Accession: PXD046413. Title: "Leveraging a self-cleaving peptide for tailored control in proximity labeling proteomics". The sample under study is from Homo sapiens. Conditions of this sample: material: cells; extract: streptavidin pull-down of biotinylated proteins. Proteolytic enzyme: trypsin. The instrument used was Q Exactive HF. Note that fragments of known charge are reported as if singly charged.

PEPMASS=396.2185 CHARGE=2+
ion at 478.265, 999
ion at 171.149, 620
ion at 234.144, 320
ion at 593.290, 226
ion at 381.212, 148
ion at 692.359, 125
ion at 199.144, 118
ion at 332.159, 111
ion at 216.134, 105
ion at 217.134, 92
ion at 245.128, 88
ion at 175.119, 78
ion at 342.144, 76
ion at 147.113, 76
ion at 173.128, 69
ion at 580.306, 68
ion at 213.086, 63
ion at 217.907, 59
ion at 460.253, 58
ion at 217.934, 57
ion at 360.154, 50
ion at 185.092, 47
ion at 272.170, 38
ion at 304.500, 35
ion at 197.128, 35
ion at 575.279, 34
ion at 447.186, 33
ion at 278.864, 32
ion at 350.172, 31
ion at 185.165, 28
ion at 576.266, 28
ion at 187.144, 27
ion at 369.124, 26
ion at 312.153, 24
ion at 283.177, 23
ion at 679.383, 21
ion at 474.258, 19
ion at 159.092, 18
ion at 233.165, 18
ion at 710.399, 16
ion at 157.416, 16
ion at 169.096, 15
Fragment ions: {"y1": 147.113, "a2": 171.149, "internal DP-CO": 185.092, "b2": 199.144, "internal DP": 213.086, "y2-H2O": 216.134, "internal PF-CO": 217.134, "y2": 234.144, "internal PF": 245.128, "internal VDP": 312.153, "internal PFS": 332.159, "internal DPF": 360.154, "y3": 381.212, "internal DPFS": 447.186, "y4-H2O": 460.253, "y4": 478.265, "y5-H2O": 575.279, "y5-NH3": 576.266, "y5": 593.290, "y6": 692.359}
Hits:
  VVDPFSK 99%
Mods: none; Elemental formula: C37H58N8O11; Calculated mass: 790.4225 Da; Precursor mass error: -0.1 ppm; Explained intensity: 81%; Protein: Small ribosomal subunit protein eS1 (RPS3A, P61247); Position in protein: 21-27; Species: Homo sapiens; Observed mass: 790.422 Da; Order taken from the database: none